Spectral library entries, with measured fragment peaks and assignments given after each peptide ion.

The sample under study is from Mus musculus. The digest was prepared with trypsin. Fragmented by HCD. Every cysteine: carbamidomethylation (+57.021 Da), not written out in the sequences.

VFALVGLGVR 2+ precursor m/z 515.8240
```
• 72.081; 14 V immonium
• 81.070; 4
• 84.081; 8
• 86.097; 75 L/I immonium
• 112.112; 10
• 120.081; 40 F immonium
• 123.117; 13
• 125.107; 4
• 129.102; 13
• 136.076; 6
• 142.123; 13
• 143.094; 7
• 146.096; 60
• 147.113; 6
• 152.107; 6
• 169.134; 6
• 175.119; 12 y(1)
• 185.164; 4
• 187.144; 41
• 188.143; 7
• 197.128; 13
• 201.123; 4
• 202.107; 16
• 204.134; 15
• 215.139; 26
• 219.112; 4
• 219.149; 43 a(2)
• 247.144; 32 b(2)
• 257.162; 7 y(2)-NH3
• 258.144; 12
• 259.180; 100
• 272.160; 8
• 275.171; 11
• 284.187; 6
• 284.682; 5
• 287.175; 15
• 302.819; 5
• 310.212; 8
• 318.181; 24 b(3)
• 319.158; 14
• 327.203; 4 internal VGLG
• 331.209; 5 y(3)
• 332.196; 4 internal FAL
• 355.201; 6
• 372.697; 7
• 385.245; 7
• 390.196; 7
• 432.244; 11
• 459.235; 4
• 470.225; 15
• 501.314; 31 y(5)
• 545.330; 7
• 560.308; 6
• 600.384; 21 y(6)
• 616.373; 10
• 647.337; 8
• 703.397; 19
• 713.467; 12 y(7)
• 726.375; 4
• 744.388; 31
• 784.504; 28 y(8)
• 816.481; 18
• 917.529; 6
• 931.563; 5
```
Assignment confidence: 99%

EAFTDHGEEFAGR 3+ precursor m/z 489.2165
```
• 101.071; 8
• 102.055; 7 a(1)
• 110.071; 10 H immonium
• 113.071; 5
• 120.081; 64 F immonium
• 129.066; 4
• 129.102; 47
• 130.087; 5
• 136.076; 11
• 147.113; 10
• 155.081; 10
• 158.092; 4 y(1)-NH3
• 173.092; 7 a(2)
• 173.128; 4
• 175.119; 22 y(1)
• 183.077; 4 b(2)-H2O
• 185.165; 4
• 191.118; 4
• 198.124; 5
• 200.103; 9
• 201.087; 12 b(2)
• 201.122; 5
• 216.134; 19
• 218.114; 4
• 231.113; 17
• 232.140; 8 y(2)
• 249.123; 49
• 253.094; 4
• 259.107; 9
• 271.673; 5
• 273.137; 5
• 276.157; 4
• 277.118; 20
• 302.149; 6
• 303.178; 10 y(3)
• 315.191; 5
• 330.143; 8 b(3)-H2O
• 348.154; 5 b(3)
• 350.708; 19
• 397.220; 4
• 414.245; 100
• 424.242; 18
• 448.214; 4
• 450.249; 8 y(4)
• 451.708; 15 y(8)^2
• 470.754; 4
• 479.759; 56
• 509.217; 5 y(9)^2
• 542.341; 17
• 545.266; 15
• 550.735; 4 y(10)-H2O^2
• 559.747; 11 y(10)^2
• 579.295; 7 y(5)
• 591.316; 5
• 629.373; 37
• 633.278; 8 y(11)^2
• 671.279; 5
• 675.823; 7
• 678.316; 4
• 688.303; 10
• 700.409; 44
• 765.348; 13 y(7)
• 786.423; 5
• 787.428; 6
```
Assignment confidence: 99%

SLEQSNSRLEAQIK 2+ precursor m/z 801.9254
```
• 129.102; 14 y(1)-H2O
• 130.086; 9 y(1)-NH3
• 136.076; 5
• 147.113; 19 y(1)
• 173.128; 18 a(2)
• 175.118; 8
• 200.104; 3
• 200.140; 6
• 201.123; 12 b(2)
• 216.035; 12
• 228.134; 9
• 240.097; 3
• 244.163; 9
• 258.109; 3
• 260.196; 14 y(2)
• 299.170; 3
• 323.209; 3
• 330.169; 4 b(3)
• 334.142; 4
• 341.217; 100
• 345.213; 13
• 362.134; 15
• 367.234; 4
• 371.231; 4 y(3)-NH3
• 388.259; 3 y(3)
• 389.204; 4
• 432.248; 5
• 440.289; 3
• 459.291; 7 y(4)
• 460.220; 8
• 461.206; 6
• 504.248; 3
• 559.287; 4
• 572.780; 3 b(10)^2
• 608.306; 3 b(11)^2
• 637.348; 7 y(11)^2
• 660.374; 5
• 672.331; 3 b(12)^2
• 693.356; 4 y(12)-NH3^2
• 701.865; 8 y(12)^2
• 737.387; 8
• 738.412; 3
• 758.388; 3
• 783.421; 7
• 784.400; 8
• 792.378; 4
• 792.930; 3
• 793.417; 13 precursor-NH3^2
• 886.435; 4
• 902.429; 3 b(8)
• 1014.494; 3
• 1015.516; 4 b(9)
• 1058.592; 3 y(9)
• 1144.546; 9 b(10)
• 1145.599; 10
• 1215.595; 9 b(11)
• 1273.702; 3
• 1274.678; 3
• 1318.611; 3
• 1326.639; 3 b(12)-NH3
• 1343.653; 18 b(12)
• 1402.731; 3 y(12)
• 1428.738; 5 a(13)
• 1456.736; 5 b(13)
```
Assignment confidence: 99%

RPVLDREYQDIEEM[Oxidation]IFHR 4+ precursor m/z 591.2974
```
• 169.133; 11
• 175.119; 26 y(1)
• 185.164; 9
• 197.128; 11
• 200.103; 12
• 201.123; 12
• 202.107; 29
• 233.165; 23
• 258.108; 13
• 260.196; 10
• 261.158; 12
• 284.187; 10
• 284.684; 13
• 305.090; 8
• 312.178; 17 y(2)
• 384.739; 10
• 454.236; 10
• 459.245; 52 y(3)
• 468.290; 9
• 477.248; 26
• 485.287; 14
• 505.778; 9
• 511.266; 9
• 561.336; 12
• 564.280; 83
• 572.330; 31 y(4)
• 573.325; 9
• 575.296; 30 precursor-CH4SO^4
• 575.548; 20 precursor-CH4SO^4 isotope
• 579.300; 9 b(9)^2
• 581.810; 35
• 582.325; 20
• 610.330; 17
• 636.819; 100 b(10)^2
• 655.366; 14 y(5)-CH4SO
• 663.348; 55
• 693.359; 35 b(11)^2
• 694.352; 10
• 699.432; 31
• 709.411; 10
• 725.357; 9
• 734.386; 81
• 736.379; 11
• 743.878; 8
• 755.401; 9
• 757.462; 20
• 757.882; 34 b(12)^2
• 758.368; 27
• 775.409; 10
• 776.418; 12
• 784.408; 11 y(6)-CH4SO
• 808.402; 16
• 812.523; 9
• 822.402; 37 b(13)^2
• 824.423; 19
• 826.407; 14
• 848.407; 11 y(6)
• 889.500; 12
• 895.922; 15 b(14)^2
• 907.464; 36
• 925.471; 39
• 939.483; 8
• 955.516; 12
• 1109.596; 14
```
Assignment confidence: 99%